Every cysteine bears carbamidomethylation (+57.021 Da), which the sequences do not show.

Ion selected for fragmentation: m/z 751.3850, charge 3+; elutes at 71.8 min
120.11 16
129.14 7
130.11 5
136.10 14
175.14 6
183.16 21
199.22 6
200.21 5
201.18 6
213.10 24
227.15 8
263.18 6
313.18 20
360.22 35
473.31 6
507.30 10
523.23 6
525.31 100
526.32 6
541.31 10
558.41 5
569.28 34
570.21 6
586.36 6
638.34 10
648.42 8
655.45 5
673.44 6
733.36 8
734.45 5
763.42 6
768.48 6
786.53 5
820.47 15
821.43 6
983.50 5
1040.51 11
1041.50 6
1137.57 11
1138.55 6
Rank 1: LPFTLTIIDTPGYGDTSGLDR
Est. probability: 0.90
Close rivals: n/a
Mods: none; Share of listed intensity explained: 39%; Bond coverage: 9 of 20; From protein: Septin-type G domain-containing protein (A0A913WNY5); Species: Exaiptasia diaphana; Precursor neutral mass: 2251.133 Da; Peptide ends: one end was not made by the enzyme
Peak assignments: 569.28 is y11(2+); 183.16 is a2; 120.11 is Imm-F; 820.47 is y8; 136.10 is Imm-Y; 1040.51 is y10; 1137.57 is y11; 648.42 is y6; 763.42 is y7; 821.43 is y8 M+1; 673.44 is b6; 175.14 is y1; 1041.50 is y10 M+1; 1138.55 is y11 M+1; 768.48 is b7-H2O; 558.41 is b10(2+); 786.53 is b7; 655.45 is b6-H2O; 983.50 is y9

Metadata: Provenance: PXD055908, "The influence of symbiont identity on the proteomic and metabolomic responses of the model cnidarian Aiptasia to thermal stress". The sample under study is from Exaiptasia diaphana. Sample details: material: host tissue fraction (symbionts removed). The enzyme used for digestion was trypsin. Setup: Orbitrap Fusion Lumos, HCD. MS2 resolution: low (0.5 m/z tolerance).